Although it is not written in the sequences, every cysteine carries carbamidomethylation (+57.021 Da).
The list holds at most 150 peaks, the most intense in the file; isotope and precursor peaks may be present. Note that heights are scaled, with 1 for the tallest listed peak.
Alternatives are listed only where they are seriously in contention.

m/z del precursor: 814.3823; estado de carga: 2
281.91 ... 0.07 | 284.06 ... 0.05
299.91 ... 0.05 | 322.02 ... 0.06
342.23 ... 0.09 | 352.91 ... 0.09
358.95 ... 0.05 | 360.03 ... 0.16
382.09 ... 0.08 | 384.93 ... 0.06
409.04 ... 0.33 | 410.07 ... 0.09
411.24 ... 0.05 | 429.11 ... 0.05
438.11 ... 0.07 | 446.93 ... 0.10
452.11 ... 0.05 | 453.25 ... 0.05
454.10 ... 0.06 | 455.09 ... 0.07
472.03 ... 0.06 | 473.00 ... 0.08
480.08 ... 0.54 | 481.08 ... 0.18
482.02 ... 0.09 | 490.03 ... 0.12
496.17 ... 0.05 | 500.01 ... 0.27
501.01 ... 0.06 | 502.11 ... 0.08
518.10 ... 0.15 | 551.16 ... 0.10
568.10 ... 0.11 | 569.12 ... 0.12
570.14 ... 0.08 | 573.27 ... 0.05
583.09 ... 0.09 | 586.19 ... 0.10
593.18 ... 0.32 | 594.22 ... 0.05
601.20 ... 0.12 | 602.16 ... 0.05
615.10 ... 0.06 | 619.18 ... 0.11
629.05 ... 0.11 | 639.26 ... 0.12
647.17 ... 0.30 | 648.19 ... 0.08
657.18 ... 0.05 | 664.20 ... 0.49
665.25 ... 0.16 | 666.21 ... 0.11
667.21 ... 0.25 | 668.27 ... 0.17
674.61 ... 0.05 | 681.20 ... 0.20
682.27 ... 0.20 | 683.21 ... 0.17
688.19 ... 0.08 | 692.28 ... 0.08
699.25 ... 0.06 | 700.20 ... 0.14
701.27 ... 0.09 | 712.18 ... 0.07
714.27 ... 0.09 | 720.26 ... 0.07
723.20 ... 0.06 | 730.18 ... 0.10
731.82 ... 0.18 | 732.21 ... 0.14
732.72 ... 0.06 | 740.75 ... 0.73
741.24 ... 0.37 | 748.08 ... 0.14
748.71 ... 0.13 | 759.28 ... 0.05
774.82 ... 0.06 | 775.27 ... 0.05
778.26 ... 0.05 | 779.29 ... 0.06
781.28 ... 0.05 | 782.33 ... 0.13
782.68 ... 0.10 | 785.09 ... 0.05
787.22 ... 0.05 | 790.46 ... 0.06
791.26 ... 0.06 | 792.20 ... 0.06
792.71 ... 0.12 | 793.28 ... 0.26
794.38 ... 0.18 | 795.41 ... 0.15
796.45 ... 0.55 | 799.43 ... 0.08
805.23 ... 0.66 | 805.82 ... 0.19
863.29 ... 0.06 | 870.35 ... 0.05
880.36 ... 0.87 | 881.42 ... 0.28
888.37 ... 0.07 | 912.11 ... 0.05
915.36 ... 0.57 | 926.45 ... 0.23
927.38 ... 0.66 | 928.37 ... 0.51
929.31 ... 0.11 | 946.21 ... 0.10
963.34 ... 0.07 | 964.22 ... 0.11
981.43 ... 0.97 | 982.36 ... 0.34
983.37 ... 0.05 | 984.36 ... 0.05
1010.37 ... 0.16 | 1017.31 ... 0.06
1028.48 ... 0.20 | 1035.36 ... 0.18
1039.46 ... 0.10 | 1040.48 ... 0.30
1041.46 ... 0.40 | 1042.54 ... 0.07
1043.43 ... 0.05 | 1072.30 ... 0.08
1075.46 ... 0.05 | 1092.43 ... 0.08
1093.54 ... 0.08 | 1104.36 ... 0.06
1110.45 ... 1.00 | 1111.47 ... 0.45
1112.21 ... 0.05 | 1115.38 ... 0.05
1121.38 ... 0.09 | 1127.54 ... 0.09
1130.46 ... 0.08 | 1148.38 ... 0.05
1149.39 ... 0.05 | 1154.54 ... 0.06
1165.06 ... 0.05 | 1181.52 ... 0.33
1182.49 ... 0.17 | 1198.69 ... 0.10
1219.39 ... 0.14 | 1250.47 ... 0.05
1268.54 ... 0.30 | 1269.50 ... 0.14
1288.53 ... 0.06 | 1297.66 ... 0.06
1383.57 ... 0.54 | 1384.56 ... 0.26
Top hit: FPDSAETSEALASFR
Chance of being right: 0.99
Mods: none | Formula: C71H106N18O26 | Mass error: -1.5 ppm | Share of listed intensity explained: 50% | Cleavages seen: 13 of 14 | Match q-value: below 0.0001 | Precursor neutral mass: 1626.750 Da | Order not fixed by the main ion series: F14-R15
Peak assignments: y10 1110.45, y9 981.43, y8 880.36, y14^2+ 740.75, precursor-H2O^2+ 805.23, y4 480.08, y13 1383.57, y6 664.20, y10 isotope 1111.47, y9 isotope 982.36, y11 1181.52, y3 409.04, y5 593.18, y12 1268.54, b6 647.17, y8 isotope 881.42, y7 793.28, y13 isotope 1384.56, b10 1035.36, y4 isotope 481.08, y7 isotope 794.38, y11 isotope 1182.49, b3 360.03, y6 isotope 665.25, b5 518.10, b12 1219.39, y12 isotope 1269.50, b7 748.08, b9 964.22, a6 619.18, b9-H2O 946.21, b7-H2O 730.18, y3 isotope 410.07, b11-H2O 1130.46, y13^2+ 692.28, y10-H2O 1092.43, b6 isotope 648.19, a7 720.26, y9-H2O 963.34, y2 322.02, b13-H2O 1288.53, b10-H2O 1017.31, y8-NH3 863.29, y5 isotope 594.22, y12-H2O 1250.47, b11 1148.38, b4-H2O 429.11, y7-H2O 775.27, b11 isotope 1149.39

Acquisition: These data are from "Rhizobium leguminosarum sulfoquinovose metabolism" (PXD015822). Species sampled: Rhizobium cf. leguminosarum. Recorded for this sample: material: whole cell lysate; treatment: sulfoquinovose. Proteolysis was carried out with trypsin. How were the spectra acquired? On LTQ Orbitrap Elite, using CID. MS2 resolution: low (0.5 m/z tolerance).